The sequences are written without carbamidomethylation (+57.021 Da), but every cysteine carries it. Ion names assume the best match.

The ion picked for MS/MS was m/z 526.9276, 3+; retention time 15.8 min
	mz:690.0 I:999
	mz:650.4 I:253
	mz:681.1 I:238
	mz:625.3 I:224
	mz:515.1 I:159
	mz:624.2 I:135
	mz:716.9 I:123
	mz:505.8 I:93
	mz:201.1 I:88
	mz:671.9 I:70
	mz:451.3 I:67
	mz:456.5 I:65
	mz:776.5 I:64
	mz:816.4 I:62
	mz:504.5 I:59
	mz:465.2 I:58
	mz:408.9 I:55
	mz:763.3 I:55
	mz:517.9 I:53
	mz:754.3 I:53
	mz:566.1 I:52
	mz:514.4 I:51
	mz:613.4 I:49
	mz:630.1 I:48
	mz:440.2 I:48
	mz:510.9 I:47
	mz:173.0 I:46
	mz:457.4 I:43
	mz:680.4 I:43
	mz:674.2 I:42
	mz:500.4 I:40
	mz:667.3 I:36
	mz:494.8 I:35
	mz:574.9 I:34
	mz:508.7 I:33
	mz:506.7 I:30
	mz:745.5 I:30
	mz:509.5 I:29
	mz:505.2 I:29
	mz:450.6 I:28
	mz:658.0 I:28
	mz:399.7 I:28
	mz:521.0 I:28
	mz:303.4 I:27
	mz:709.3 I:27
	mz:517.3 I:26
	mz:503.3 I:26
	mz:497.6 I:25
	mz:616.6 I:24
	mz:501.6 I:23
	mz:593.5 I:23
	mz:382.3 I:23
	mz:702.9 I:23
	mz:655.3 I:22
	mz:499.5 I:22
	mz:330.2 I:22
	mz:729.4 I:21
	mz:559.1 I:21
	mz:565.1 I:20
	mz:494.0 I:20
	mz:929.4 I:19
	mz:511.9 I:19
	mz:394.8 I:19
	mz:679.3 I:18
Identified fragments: 201.1 (b2), 330.2 (b3), 382.3 (y7++), 510.9 (y9++), 574.9 (y10++), 625.3 (y11++), 650.4 (y6), 667.3 (b12++), 681.1 (y12-H2O++), 690.0 (y12++), 716.9 (b13++), 754.3 (y13++), 763.3 (y7), 816.4 (b7), 929.4 (b8)
Peptide call: AEETQKELEAM(ox)GVK
Estimated probability: 99%
Could also be: none close
Modifications: oxidation on M11; Molecular formula: C65H111N17O26S; Monoisotopic mass: 1577.7607 Da; Share of listed intensity explained: 53%; Backbone bonds with an ion: 9 of 13; From protein: 3-oxoacyl-[acyl-carrier-protein] reductase (fabG_4, A0A136WBJ1); Protein's organism: Anaerotignum neopropionicum; Residues whose order the peaks leave open: K6-E7, E9-G12

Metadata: Species in the dataset: Acetobacterium wieringae and Anaerotignum neopropionicum DSM 3847. Cell pellets lysed in SDS buffer with sonication; 60 µg protein run shortly on SDS-PAGE, lane cut into four slices, reduced, alkylated, in-gel trypsin digested, C18 cleanup; nanoLC C18 reversed phase, LTQ-Orbitrap XL positive mode, data-dependent CID MS/MS, label-free quantitation. Experimental condition: strain: Acetobacterium wieringae strain JM + Anaerotignum neopropionicum DSM 3847; material: cell pellet; treatment: carbon monoxide with 20 mM acetate; medium: basal medium with 1 mM formate, 0.1 g/L yeast extract, 20 mM acetate, CO/N2/CO2 (50:30:20) headspace; time: day 15; extract: SDS lysate, in-gel trypsin digest; fraction: gel slice 3. Proteins were digested with trypsin. Note that fragmentation was by CID. Fragments were measured at unit resolution, so match them within 0.5 m/z.